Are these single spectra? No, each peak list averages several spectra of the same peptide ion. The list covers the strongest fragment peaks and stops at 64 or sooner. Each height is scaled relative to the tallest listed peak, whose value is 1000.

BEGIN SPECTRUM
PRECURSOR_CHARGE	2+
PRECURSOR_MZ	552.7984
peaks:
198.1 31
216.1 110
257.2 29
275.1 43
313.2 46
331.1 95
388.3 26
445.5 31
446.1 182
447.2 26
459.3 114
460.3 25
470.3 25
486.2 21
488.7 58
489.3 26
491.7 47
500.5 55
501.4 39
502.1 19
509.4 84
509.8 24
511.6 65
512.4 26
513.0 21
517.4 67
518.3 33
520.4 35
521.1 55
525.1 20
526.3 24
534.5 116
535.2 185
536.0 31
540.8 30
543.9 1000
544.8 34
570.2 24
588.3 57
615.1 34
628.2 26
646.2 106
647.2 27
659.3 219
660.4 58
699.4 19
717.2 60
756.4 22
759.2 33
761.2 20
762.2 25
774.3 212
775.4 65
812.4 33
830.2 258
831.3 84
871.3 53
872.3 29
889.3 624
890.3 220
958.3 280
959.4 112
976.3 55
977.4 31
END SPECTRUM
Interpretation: SKDDAEALKK
Match confidence: 99%
Alternative assignments: none close
Modified residues: none | Molecular formula: C46H81N13O18 | Calculated mass: 1103.5823 Da | Explained intensity: 76% | Protein: Large ribosomal subunit protein bL12 (rplL, P0A7K2) | Taxon: Escherichia coli | Order not shown by the fragments: none
Interpreted peaks: 198.1 b2-H2O | 216.1 b2 | 257.2 y2-H2O | 275.1 y2 | 313.2 b3-H2O | 331.1 b3 | 388.3 y3 | 446.1 b4 | 447.2 b4 M+1 | 459.3 y4 | 460.3 y4 M+1 | 509.4 y9^2 | 543.9 precursor-H2O^2 | 570.2 y5-H2O | 588.3 y5 | 628.2 b6-H2O | 646.2 b6 | 647.2 b6 M+1 | 659.3 y6 | 660.4 y6 M+1 | 717.2 b7 | 756.4 y7-H2O | 774.3 y7 | 775.4 y7 M+1 | 830.2 b8 | 831.3 b8 M+1 | 871.3 y8-H2O | 889.3 y8 | 890.3 y8 M+1 | 958.3 b9 | 959.4 b9 M+1

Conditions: Sample: Escherichia coli. Frag. method: CID. Fragment m/z values are accurate only to about 0.5.